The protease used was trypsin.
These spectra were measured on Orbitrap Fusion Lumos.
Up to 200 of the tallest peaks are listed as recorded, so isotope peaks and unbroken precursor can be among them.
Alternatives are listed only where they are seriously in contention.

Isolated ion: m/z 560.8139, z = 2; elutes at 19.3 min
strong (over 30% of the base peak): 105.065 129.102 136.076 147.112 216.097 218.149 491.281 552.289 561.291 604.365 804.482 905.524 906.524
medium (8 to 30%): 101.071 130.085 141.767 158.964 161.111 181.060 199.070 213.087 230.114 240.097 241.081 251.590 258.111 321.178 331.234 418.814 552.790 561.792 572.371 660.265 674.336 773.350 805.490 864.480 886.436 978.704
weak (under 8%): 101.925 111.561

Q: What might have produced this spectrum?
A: SQTSILGLSSK (prob. 99%)

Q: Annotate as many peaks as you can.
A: 147.112 (y1+ +K) | 321.178 (y3+ +SS) | 491.281 (y5+ +GL) | 604.365 (y6+ +L) | 804.482 (y8+ +SI) | 905.524 (y9+ +T) | 216.097 (b2+ +SQ) | 129.102 (y1-H2O+) | 130.085 (y1-NH3+) | 199.070 (b2-NH3+) | 230.114 (int QT) | 101.071 (imm Q) | 805.490 (y8+ isotope) | 906.524 (y9+ isotope)

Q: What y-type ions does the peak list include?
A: y1, y3, y5, y6, y8 and y9.

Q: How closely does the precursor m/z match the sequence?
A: The theoretical m/z is 560.8141, which gives an error of -0.3 ppm.

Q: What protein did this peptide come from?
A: Zinc finger protein 462 (znf462.L, A0A1L8HYI8), residues 587 to 597 (other genes whose proteins hold it: 1).

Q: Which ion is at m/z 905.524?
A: m/z 905.524 corresponds to y9+, i.e. the last 9 residues (TSILGLSSK), charge 1+.